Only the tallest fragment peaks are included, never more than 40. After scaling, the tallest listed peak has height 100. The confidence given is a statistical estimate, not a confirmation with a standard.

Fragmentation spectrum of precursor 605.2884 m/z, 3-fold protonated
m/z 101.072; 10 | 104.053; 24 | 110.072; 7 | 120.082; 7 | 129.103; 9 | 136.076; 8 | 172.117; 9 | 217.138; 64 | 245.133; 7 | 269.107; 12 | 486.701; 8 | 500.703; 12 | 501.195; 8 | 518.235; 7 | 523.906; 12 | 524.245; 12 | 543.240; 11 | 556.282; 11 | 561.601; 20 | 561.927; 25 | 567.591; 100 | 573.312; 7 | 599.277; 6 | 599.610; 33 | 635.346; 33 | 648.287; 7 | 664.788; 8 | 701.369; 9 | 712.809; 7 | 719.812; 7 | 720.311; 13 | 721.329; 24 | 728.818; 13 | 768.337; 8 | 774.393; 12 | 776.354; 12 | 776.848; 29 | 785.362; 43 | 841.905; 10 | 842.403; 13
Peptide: MIQFAEQNLQNGNRL and a potassium ion in place of a proton (+37.956 Da), position not fixed by the fragments (40%); else other (60%)
Observed mass: 1812.843 Da
Peak annotations:
- 101.072: imm Q
- 104.053: imm M
- 120.082: imm F
- 217.138: a2
- 245.133: b2
- 556.282: y5-NH3
- 573.312: y5
- 599.277: p-H2O+++
- 599.610: p-NH3+++
- 701.369: y6
- 721.329: y12++
- 776.354: y13-H2O++
- 776.848: y13-NH3++
- 785.362: y13++
- 841.905: y14++
- 842.403: y14++ isotope

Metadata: Source species: Acididesulfobacillus acetoxydans. The sample: strain: DSM 29876; material: cells; medium: anoxic basal medium with glycerol and yeast extract; time: mid-exponential phase; treatment: sulfate as electron acceptor (20 mM sulfate). Enzyme: trypsin. Mass spectrometer Orbitrap Exploris 480, fragmentation HCD.